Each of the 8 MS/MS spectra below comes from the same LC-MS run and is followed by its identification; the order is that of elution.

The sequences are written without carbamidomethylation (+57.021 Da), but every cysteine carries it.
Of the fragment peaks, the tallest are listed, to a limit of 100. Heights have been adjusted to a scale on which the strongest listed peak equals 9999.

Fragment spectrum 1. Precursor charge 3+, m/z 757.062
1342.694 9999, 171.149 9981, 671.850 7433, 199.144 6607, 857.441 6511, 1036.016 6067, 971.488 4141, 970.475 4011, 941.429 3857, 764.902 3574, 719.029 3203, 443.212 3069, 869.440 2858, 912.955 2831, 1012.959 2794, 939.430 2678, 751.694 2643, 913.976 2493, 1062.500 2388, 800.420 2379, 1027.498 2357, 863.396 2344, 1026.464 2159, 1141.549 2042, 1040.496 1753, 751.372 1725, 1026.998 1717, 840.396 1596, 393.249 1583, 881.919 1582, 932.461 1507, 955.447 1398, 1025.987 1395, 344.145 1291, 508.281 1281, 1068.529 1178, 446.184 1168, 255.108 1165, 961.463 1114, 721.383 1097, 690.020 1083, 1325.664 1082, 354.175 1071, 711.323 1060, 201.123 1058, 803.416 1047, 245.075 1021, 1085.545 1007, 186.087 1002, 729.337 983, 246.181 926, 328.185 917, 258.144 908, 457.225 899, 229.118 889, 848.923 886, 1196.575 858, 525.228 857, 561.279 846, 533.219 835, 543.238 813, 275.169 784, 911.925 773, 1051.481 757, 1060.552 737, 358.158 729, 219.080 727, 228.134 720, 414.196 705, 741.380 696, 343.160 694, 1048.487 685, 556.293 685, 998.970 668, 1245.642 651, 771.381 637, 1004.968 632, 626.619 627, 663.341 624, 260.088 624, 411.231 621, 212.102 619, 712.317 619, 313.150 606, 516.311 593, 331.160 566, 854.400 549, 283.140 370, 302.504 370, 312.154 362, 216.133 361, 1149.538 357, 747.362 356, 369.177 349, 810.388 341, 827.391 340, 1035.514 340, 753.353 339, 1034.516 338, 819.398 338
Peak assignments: {"y2": 275.169, "y4": 516.311, "y7": 803.416, "y8": 932.461, "y9": 1060.552, "y11": 1245.642, "y12": 1342.694, "y12++": 671.850, "y13++": 721.383, "y14++": 764.902, "y15++": 800.420, "y16++": 857.441, "y17++": 913.976, "y18++": 971.488, "y19++": 1036.016, "y20++": 1085.545, "b2": 199.144, "b3": 328.185, "b4": 443.212, "b5": 556.293, "b7": 741.380, "y2-NH3": 258.144, "y12-NH3": 1325.664, "y12-NH3++": 663.341, "y16-NH3++": 848.923, "y19-H2O++": 1026.998, "y19-NH3++": 1027.498, "b8-H2O": 810.388, "a2": 171.149, "prec-NH3+++": 751.372, "internal NA": 186.087, "internal VE-CO": 201.123, "internal PN": 212.102, "internal IN": 228.134, "internal VE": 229.118, "internal ED": 245.075, "internal PNA": 283.140, "internal DIN": 343.160, "internal VED": 344.145, "internal EDI": 358.158, "internal PNAK": 411.231, "internal DINA": 414.196, "internal VEDI": 457.225}
Candidate sequences:
#1 VVEDINASVPNAKESAEQLQK [0.99]
Share of listed intensity explained: 57%
Protein match: Apolipophorin-III (A0A7M7G3C1)
Protein positions: 107-127
Measured neutral mass: 2268.164 Da
Residues the ladder does not order: N11-A12, S15-E17, Q18-L19, Q20-K21

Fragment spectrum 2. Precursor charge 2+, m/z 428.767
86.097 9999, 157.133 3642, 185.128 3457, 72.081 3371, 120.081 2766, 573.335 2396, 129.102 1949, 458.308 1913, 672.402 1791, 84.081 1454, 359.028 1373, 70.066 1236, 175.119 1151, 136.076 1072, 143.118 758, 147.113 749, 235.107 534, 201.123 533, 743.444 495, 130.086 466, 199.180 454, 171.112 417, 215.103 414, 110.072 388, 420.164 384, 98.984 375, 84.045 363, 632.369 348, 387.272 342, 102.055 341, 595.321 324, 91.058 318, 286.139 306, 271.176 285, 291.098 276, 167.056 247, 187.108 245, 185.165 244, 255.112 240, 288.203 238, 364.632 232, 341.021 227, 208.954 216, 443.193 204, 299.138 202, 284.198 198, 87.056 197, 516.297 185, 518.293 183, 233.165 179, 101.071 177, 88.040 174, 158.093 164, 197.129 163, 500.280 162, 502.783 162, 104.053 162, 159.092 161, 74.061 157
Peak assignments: {"y1": 175.119, "y2": 288.203, "y3": 387.272, "y4": 458.308, "y5": 573.335, "y6": 672.402, "y7": 743.444, "b2": 185.128, "b3": 284.198, "y1-NH3": 158.093, "y2-NH3": 271.176, "a2": 157.133, "internal AV-CO": 143.118, "internal AV": 171.112, "internal VD-CO": 187.108, "internal VD": 215.103, "internal AVD": 286.139, "imm(V)": 72.081, "imm(L/I)": 86.097, "imm(D)": 88.040}
Candidate sequences:
#1 LAVDAVLR [0.99]
Share of listed intensity explained: 62%
Protein match: T-complex protein 1 subunit beta (A0A7M7LNN9)
Protein positions: 181-188
Measured neutral mass: 855.519 Da
Residues the ladder does not order: none

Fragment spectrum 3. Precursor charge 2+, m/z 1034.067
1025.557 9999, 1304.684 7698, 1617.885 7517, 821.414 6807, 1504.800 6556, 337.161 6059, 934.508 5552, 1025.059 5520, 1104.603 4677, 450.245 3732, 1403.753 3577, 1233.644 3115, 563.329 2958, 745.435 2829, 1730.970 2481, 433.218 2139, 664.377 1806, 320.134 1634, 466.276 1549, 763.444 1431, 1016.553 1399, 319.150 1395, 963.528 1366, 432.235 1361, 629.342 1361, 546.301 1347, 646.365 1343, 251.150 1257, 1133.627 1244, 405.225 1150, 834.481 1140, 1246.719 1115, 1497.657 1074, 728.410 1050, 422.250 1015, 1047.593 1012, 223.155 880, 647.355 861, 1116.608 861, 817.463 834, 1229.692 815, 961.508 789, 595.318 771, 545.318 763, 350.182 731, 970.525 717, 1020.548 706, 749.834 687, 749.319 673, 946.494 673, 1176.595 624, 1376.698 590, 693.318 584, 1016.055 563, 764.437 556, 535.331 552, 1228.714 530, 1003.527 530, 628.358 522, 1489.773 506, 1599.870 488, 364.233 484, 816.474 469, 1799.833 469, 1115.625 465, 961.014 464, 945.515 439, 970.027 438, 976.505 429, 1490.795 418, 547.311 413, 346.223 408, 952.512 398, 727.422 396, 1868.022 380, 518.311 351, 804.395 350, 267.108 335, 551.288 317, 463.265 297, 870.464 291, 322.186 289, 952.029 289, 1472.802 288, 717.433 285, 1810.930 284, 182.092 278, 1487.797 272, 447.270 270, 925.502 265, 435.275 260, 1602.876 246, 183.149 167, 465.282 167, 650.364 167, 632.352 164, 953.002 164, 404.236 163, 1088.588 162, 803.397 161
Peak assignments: {"y3": 466.276, "y4": 595.318, "y6": 821.414, "y7": 934.508, "y8": 1047.593, "y9": 1104.603, "y10": 1233.644, "y11": 1304.684, "y12": 1403.753, "y13": 1504.800, "y14": 1617.885, "y15": 1730.970, "y16": 1868.022, "y17++": 970.027, "b3": 337.161, "b4": 450.245, "b5": 563.329, "b6": 664.377, "b7": 763.444, "b8": 834.481, "b9": 963.528, "b10": 1020.548, "b11": 1133.627, "b12": 1246.719, "b14": 1472.802, "b17++": 961.014, "y6-H2O": 803.397, "y6-NH3": 804.395, "y14-H2O": 1599.870, "y16-H2O++": 925.502, "b2-H2O": 182.092, "b3-H2O": 319.150, "b3-NH3": 320.134, "b4-H2O": 432.235, "b4-NH3": 433.218, "b5-H2O": 545.318, "b5-NH3": 546.301, "b6-H2O": 646.365, "b6-NH3": 647.355, "b7-H2O": 745.435, "b8-H2O": 816.474, "b8-NH3": 817.463, "b9-H2O": 945.515, "b9-NH3": 946.494, "b10-NH3": 1003.527, "b11-H2O": 1115.625, "b11-NH3": 1116.608, "b12-H2O": 1228.714, "b12-NH3": 1229.692, "a4": 422.250, "a5": 535.331, "prec-H2O++": 1025.059, "prec-NH3++": 1025.557, "internal HI-CO": 223.155, "internal HI": 251.150, "internal AHI": 322.186, "internal HIL": 364.233, "internal HILT": 465.282, "b17++ isotope": 961.508, "y17++ isotope": 970.525}
Candidate sequences:
#1 QAHILTVAEGILPEEYRK [0.99]
Share of listed intensity explained: 86%
Protein match: Uncharacterized protein (A0A7M7Q3P4)
Protein positions: 1156-1173
Measured neutral mass: 2066.119 Da
Residues the ladder does not order: P13-E14, Y16-R17

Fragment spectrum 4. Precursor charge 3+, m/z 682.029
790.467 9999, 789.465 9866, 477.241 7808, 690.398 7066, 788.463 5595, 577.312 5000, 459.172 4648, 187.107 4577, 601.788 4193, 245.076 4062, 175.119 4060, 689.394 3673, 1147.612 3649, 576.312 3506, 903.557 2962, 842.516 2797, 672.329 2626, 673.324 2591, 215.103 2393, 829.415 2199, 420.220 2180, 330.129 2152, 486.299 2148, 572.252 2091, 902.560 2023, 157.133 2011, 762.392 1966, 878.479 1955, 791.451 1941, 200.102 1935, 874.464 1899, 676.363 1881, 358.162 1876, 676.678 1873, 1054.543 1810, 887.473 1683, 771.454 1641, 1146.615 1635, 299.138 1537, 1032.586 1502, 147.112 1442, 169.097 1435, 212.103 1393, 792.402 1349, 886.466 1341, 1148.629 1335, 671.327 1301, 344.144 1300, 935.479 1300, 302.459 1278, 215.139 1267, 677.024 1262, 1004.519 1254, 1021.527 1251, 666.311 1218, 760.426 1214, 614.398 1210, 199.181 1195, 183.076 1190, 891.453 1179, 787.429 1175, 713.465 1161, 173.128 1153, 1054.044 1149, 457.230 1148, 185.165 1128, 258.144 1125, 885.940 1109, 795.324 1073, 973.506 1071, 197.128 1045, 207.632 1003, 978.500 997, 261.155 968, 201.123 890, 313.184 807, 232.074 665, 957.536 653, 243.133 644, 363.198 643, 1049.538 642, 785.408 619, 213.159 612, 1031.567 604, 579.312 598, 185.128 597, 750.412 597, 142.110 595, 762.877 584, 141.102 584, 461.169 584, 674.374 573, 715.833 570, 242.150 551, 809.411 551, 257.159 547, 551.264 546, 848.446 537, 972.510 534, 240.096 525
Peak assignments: {"y1": 175.119, "y5": 614.398, "y6": 713.465, "y7": 842.516, "y8": 957.536, "b5++": 363.198, "b7": 973.506, "b9++": 601.788, "b10++": 666.311, "b11++": 715.833, "b13++": 829.415, "b14++": 885.940, "b15++": 935.479, "y2-NH3": 257.159, "y9-NH3": 1054.543, "b4-H2O++": 261.155, "b6-NH3": 809.411, "prec-NH3+++": 676.363}
Candidate sequences:
#1 RREPWTFNDEVINIVR [0.90]
Share of listed intensity explained: 15%
Protein match: Glucosidase II subunit alpha (A0A7M6URH4)
Protein positions: 665-680
Measured neutral mass: 2043.065 Da
Residues the ladder does not order: R1-W5, T6-F7, I12-N13

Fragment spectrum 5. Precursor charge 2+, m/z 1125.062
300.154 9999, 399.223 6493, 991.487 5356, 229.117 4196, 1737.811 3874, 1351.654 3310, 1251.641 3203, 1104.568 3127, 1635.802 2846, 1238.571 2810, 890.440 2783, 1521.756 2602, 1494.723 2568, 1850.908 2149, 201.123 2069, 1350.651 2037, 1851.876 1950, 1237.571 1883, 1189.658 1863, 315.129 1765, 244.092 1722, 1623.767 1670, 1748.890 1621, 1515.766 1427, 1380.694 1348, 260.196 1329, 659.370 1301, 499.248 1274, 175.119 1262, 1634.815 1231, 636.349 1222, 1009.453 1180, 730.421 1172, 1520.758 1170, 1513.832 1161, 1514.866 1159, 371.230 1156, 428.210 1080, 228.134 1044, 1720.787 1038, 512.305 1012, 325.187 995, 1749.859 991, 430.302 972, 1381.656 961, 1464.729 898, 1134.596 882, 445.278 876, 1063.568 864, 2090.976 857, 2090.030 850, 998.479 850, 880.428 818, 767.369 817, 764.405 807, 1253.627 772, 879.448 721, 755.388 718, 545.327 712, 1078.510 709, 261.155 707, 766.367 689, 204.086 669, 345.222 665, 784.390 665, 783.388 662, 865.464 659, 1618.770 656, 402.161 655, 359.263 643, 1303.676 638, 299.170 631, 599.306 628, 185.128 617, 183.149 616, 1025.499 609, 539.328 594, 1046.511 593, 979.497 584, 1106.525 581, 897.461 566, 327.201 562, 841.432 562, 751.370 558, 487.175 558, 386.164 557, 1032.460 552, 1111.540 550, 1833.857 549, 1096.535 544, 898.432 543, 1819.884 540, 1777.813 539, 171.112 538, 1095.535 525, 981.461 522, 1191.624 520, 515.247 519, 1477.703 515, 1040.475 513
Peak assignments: {"y2": 260.196, "y3": 359.263, "y4": 430.302, "y5": 545.327, "y6": 659.370, "y8": 890.440, "y9": 991.487, "y10": 1104.568, "y11": 1251.641, "y12": 1380.694, "y13": 1494.723, "y14": 1623.767, "y15": 1737.811, "y16": 1850.908, "b2": 229.117, "b3": 300.154, "b4": 399.223, "b5": 512.305, "b7": 755.388, "b9": 998.479, "y13-NH3": 1477.703, "y15-NH3": 1720.787, "y16-NH3": 1833.857, "b9-NH3": 981.461, "a2": 201.123, "a4": 371.230, "internal AV": 171.112, "internal IN": 228.134, "internal NE": 244.092, "internal VIN": 327.201, "internal NENE": 487.175}
Candidate sequences:
#1 DIAVINENEFLTCANDAVIK [0.99]
Share of listed intensity explained: 49%
Protein match: Phospholipase A-2-activating protein (100122476, A0A7M7G7F3)
Protein positions: 195-214
Measured neutral mass: 2248.109 Da
Residues the ladder does not order: D1-I2, C13-A14, I19-K20
Likely interfering peptide: AINEALNGLLIDEEDYQGLR, charge 2, m/z 1123.57; its peaks: y1 175.119, b2 185.128, b3 299.170, y3 345.222, b4 428.210, b5 499.248, y5 636.349, y6 751.370, y8 1009.453, y10 1237.571, y11 1350.651, y13 1520.758

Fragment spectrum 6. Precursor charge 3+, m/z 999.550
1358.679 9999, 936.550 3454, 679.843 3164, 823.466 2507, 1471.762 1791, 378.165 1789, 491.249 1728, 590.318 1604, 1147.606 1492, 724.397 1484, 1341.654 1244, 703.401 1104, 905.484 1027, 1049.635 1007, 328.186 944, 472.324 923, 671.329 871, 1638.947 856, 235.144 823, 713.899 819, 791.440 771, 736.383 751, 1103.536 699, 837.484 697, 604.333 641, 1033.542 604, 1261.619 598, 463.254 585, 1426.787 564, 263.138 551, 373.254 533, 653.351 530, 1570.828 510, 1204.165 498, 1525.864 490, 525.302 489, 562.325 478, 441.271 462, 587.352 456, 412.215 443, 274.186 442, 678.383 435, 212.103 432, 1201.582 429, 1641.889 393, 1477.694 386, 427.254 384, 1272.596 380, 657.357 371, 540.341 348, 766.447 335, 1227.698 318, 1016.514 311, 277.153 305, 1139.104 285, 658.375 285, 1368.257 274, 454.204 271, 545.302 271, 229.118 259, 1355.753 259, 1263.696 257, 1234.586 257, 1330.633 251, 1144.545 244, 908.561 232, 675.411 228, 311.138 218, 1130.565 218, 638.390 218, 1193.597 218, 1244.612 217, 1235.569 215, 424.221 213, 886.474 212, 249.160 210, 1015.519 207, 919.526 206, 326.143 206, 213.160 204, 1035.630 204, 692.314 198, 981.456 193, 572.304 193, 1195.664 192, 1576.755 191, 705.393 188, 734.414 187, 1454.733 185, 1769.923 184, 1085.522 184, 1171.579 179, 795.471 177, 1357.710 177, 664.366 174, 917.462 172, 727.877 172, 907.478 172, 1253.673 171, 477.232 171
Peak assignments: {"y2": 274.186, "y3": 373.254, "y4": 472.324, "y5": 587.352, "y6": 734.414, "y7": 791.440, "y8": 905.484, "y9": 1033.542, "y11": 1261.619, "y12": 1358.679, "y12++": 679.843, "y13": 1471.762, "y13++": 736.383, "y14": 1570.828, "y16": 1769.923, "y22++": 1204.165, "b2": 263.138, "b3": 378.165, "b4": 491.249, "b5": 590.318, "b6": 703.401, "b11": 1227.698, "b12": 1355.753, "b12++": 678.383, "b13": 1426.787, "b13++": 713.899, "b14": 1525.864, "b15": 1638.947, "y9-H2O": 1015.519, "y9-NH3": 1016.514, "y10-NH3": 1130.565, "y11-NH3": 1244.612, "y12-NH3": 1341.654, "y12-NH3++": 671.329, "y13-NH3": 1454.733, "y13-NH3++": 727.877, "y21-NH3++": 1139.104, "b5-H2O": 572.304, "b13-NH3++": 705.393, "a2": 235.144, "a4": 463.254, "a5": 562.325, "a6": 675.411, "internal PN": 212.103, "internal LV": 213.160, "internal DL": 229.118, "internal PNN": 326.143, "internal VDL": 328.186, "internal PADK": 412.215, "internal VDLV": 427.254, "internal DLVL": 441.271, "internal PNNQ": 454.204, "internal PADKL": 525.302}
Candidate sequences:
#1 YVDLVLPADKLQAVLPNNQNGFDVVVR [0.99]
Share of listed intensity explained: 66%
Protein match: Uncharacterized protein (100115831, A0A7M7H1W5)
Protein positions: 154-180
Measured neutral mass: 2995.628 Da
Residues the ladder does not order: Y1-V2, P7-L11, V26-R27

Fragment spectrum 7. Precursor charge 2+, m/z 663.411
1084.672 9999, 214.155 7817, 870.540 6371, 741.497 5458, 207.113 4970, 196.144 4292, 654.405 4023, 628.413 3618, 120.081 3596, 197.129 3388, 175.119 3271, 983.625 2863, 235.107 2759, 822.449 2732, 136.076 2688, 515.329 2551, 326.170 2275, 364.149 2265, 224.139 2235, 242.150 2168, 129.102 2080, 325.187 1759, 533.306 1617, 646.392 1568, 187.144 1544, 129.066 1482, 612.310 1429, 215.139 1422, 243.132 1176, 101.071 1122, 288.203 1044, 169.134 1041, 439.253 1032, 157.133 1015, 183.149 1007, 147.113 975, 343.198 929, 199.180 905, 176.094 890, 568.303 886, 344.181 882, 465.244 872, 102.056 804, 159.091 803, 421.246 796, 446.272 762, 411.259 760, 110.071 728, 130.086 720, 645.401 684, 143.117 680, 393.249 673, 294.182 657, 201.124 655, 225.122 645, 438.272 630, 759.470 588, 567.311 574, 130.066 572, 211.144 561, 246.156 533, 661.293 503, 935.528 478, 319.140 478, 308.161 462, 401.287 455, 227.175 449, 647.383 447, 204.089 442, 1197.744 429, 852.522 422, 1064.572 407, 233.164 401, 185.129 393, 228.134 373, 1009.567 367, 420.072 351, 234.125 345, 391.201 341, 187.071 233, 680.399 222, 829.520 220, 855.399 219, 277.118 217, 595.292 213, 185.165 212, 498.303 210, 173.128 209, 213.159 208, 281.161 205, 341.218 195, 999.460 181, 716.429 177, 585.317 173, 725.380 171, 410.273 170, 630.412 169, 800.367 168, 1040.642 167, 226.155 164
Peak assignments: {"y1": 175.119, "y2": 288.203, "y3": 401.287, "y4": 515.329, "y5": 628.413, "y6": 741.497, "y7": 870.540, "y8": 983.625, "y9": 1084.672, "b2": 242.150, "b3": 343.198, "y4-NH3": 498.303, "y7-H2O": 852.522, "b2-H2O": 224.139, "b2-NH3": 225.122, "b3-H2O": 325.187, "b3-NH3": 326.170, "b4-H2O": 438.272, "b4-NH3": 439.253, "b5-H2O": 567.311, "b5-NH3": 568.303, "b6-H2O": 680.399, "a1": 101.071, "a2": 214.155, "prec-H2O++": 654.405, "internal IT-CO": 187.144, "internal IT-H2O": 197.129, "internal LL-CO": 199.180, "internal IT": 215.139, "internal LL": 227.175, "internal LN": 228.134, "internal LE": 243.132, "internal LLN": 341.218, "internal TLE": 344.181, "imm(E)": 102.056}
Candidate sequences:
#1 QITLELLNIIR [0.99]
Share of listed intensity explained: 56%
Measured neutral mass: 1324.807 Da
Residues the ladder does not order: Q1-I2

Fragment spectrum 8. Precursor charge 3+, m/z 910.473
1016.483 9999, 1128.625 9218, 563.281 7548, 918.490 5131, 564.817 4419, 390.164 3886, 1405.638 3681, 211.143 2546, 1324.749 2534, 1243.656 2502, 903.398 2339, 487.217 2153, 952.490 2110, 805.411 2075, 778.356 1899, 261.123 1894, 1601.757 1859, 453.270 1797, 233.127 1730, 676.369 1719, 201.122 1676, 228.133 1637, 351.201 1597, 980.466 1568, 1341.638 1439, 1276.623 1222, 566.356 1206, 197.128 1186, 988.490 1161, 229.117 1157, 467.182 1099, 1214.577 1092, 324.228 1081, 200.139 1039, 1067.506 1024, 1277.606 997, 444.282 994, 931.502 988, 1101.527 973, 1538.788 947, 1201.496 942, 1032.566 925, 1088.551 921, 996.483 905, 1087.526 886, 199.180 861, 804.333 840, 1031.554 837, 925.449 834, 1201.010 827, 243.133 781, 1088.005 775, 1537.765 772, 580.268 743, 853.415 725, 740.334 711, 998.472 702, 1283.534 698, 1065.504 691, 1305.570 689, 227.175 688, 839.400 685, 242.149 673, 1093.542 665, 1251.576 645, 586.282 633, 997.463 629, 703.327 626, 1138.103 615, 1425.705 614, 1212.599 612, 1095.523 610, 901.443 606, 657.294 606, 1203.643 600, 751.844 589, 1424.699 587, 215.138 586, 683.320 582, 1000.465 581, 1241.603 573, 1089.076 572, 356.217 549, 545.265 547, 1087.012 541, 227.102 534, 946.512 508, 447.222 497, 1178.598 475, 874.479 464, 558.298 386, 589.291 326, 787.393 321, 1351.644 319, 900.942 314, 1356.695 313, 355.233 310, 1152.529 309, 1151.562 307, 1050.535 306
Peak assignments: {"y3": 351.201, "y5": 563.281, "y6": 676.369, "y7": 805.411, "y8": 918.490, "y10": 1128.625, "y10++": 564.817, "y12": 1324.749, "b6": 657.294, "b7": 804.333, "b8": 903.398, "b9": 1016.483, "b12": 1405.638, "b12++": 703.327, "b13++": 751.844, "b14": 1601.757, "y5-H2O": 545.265, "y7-H2O": 787.393, "b7-CH4SO": 740.334, "b8-CH4SO": 839.400, "b9-CH4SO": 952.490, "b9-H2O": 998.472, "b10-H2O": 1095.523, "b11-CH4SO": 1212.599, "b12-CH4SO": 1341.638, "b14-CH4SO": 1537.765, "a9": 988.490, "internal PV": 197.128, "internal IL-CO": 199.180, "internal LP": 211.143, "internal LE-CO": 215.138, "internal EP": 227.102, "internal IL": 227.175, "internal PY-CO": 233.127, "internal GIA": 242.149, "internal LE": 243.133, "internal PY": 261.123, "internal PIL": 324.228, "internal ILE": 356.217, "internal PYE": 390.164, "internal PILE": 453.270, "internal PYEP": 487.217, "internal PILEI": 566.356, "internal PYEPV": 586.282}
Candidate sequences:
#1 YGIADHM(+15.99)VLPYEPVPILEIPDFGK [0.99]
Share of listed intensity explained: 66%
Protein match: leucine--tRNA ligase (A0A7M7Q8K4)
Protein positions: 418-441
Measured neutral mass: 2728.397 Da
Residues the ladder does not order: Y1-H6, P10-E12, P15-I16, P20-D21, F22-K24

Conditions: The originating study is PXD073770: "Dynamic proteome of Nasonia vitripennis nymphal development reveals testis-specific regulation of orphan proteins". The sample comes from Nasonia vitripennis. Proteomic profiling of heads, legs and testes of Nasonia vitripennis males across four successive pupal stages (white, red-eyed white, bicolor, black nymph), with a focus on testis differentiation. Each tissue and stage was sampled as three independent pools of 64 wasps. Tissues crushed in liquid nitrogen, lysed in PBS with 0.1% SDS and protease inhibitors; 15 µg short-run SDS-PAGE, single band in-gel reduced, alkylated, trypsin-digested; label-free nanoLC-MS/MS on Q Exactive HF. Enzymatic digestion was performed using trypsin. MS used: Q Exactive HF.